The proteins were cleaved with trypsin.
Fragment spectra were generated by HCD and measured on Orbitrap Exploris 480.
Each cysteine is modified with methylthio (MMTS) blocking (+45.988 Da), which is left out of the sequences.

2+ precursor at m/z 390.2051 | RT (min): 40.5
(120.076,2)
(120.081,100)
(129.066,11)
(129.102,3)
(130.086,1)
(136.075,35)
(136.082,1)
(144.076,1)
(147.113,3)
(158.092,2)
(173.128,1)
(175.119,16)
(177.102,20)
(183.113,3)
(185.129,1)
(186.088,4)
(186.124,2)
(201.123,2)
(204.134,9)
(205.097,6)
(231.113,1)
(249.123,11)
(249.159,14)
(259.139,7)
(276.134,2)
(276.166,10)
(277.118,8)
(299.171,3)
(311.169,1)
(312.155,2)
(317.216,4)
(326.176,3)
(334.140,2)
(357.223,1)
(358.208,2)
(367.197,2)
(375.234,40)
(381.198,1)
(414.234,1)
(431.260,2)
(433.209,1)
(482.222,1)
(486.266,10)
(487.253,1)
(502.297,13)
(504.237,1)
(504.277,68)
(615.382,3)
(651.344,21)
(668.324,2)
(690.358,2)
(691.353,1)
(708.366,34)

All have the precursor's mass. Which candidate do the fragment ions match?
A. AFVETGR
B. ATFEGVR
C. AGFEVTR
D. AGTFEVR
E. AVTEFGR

C - AGFEVTR.

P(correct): 99%
Ions assigned: Imm-F at 120.081; b2 at 129.066; y1-17 at 158.092; internal VT-28 at 173.128; y1 at 175.119; internal GF-28 at 177.102; internal VT-18 at 183.113; internal VT at 201.123; internal GF at 205.097; internal FE-28 at 249.123; y2-17 at 259.139; b3 at 276.134; y2 at 276.166; internal FE at 277.118; y5^2 at 326.176; internal GFE at 334.140; y3-18 at 357.223; y3-17 at 358.208; y3 at 375.234; precursor-18^2 at 381.198; internal GFEV at 433.209; y4-18 at 486.266; y4-17 at 487.253; y4 at 504.277; y5 at 651.344; y6-18 at 690.358; y6 at 708.366